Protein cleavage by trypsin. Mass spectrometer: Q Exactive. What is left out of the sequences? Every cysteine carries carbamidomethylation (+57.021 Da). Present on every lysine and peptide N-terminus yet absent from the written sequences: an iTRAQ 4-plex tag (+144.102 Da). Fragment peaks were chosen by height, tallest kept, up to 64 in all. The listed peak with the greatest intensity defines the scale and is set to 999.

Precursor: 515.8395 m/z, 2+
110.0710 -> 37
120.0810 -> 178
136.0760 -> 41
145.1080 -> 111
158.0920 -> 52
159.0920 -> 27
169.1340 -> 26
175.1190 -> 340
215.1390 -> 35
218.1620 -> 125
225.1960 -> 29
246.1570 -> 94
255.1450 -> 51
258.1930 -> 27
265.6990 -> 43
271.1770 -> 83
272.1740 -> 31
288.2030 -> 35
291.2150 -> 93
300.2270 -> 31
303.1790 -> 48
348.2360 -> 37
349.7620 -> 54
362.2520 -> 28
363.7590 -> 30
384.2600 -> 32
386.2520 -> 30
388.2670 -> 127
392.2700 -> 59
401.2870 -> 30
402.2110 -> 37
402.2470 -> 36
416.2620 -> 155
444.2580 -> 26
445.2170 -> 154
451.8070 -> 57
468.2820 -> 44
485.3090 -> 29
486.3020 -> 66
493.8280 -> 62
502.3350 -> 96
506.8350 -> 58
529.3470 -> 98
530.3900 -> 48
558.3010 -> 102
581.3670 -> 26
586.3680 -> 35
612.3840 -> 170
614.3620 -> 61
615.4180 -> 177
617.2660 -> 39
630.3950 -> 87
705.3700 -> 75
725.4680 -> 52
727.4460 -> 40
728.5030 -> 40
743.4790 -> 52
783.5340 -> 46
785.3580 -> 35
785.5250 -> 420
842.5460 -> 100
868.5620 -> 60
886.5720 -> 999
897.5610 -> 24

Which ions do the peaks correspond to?
| m/z | ion |
|---|---|
| 785.5250 | y_7 |
| 175.1190 | y_1 |
| 615.4180 | y_5 |
| 612.3840 | b_5-H2O |
| 416.2620 | b_3 |
| 388.2670 | a_3 |
| 218.1620 | a_1 |
| 145.1080 | cleaved tag |
| 529.3470 | b_4 |
| 502.3350 | y_4 |
| 246.1570 | b_1 |
| 630.3950 | b_5 |
| 271.1770 | y_2-NH3 |
| 506.8350 | prec-H2O++ |
| 158.0920 | y_1-NH3 |
| 725.4680 | b_6-H2O |
| 743.4790 | b_6 |
| 303.1790 | b_2 |
| 728.5030 | y_6 |
| 288.2030 | y_2 |
| 215.1390 | internal-LT |
| 384.2600 | y_3-NH3 |
| 401.2870 | y_3 |
| 485.3090 | y_4-NH3 |

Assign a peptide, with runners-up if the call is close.
TGILTLLR (99%)

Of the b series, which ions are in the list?
b1, b2, b3, b4, b5 and b6.

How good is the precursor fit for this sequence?
Taking 515.8407 as the calculated m/z, the error equals -2.3 ppm.

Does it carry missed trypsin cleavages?
Count: 0.

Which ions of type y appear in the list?
y1, y2, y3, y4, y5, y6 and y7.